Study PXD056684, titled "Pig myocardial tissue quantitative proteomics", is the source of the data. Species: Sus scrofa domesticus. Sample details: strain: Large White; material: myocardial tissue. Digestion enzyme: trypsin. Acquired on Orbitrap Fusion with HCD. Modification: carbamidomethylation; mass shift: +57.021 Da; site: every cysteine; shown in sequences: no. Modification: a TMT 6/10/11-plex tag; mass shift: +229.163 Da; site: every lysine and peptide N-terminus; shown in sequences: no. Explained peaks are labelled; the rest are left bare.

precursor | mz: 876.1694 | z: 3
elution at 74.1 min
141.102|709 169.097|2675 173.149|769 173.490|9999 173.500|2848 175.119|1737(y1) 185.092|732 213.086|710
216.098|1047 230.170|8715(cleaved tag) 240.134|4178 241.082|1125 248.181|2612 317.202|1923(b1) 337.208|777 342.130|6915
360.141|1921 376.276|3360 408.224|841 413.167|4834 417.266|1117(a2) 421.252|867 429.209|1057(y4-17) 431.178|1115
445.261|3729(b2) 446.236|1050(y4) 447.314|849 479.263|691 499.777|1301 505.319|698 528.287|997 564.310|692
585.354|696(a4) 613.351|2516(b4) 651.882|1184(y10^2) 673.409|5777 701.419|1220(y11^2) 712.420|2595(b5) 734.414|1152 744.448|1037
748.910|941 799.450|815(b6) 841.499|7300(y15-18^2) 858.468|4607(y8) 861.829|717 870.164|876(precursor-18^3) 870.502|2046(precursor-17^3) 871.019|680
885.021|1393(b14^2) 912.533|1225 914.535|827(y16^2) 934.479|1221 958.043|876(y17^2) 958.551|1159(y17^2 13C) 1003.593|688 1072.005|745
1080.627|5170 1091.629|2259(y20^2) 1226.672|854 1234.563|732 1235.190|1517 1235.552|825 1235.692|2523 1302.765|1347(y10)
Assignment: SQPAVSQAGAVVSKPTTLPSSR - 0.90
Mods: only the fixed ones
Molecular formula: C108[13C]8H198N30[15N]2O36
Theoretical neutral mass: 2625.4856 Da
Mass error: +0.3 ppm
Cleavages seen: 10 of 21
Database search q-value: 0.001
Neutral mass: 2625.486 Da
Residues whose order the peaks leave open: P3-A4, Q7-V11, S13-K14, P15-L18, P19-S21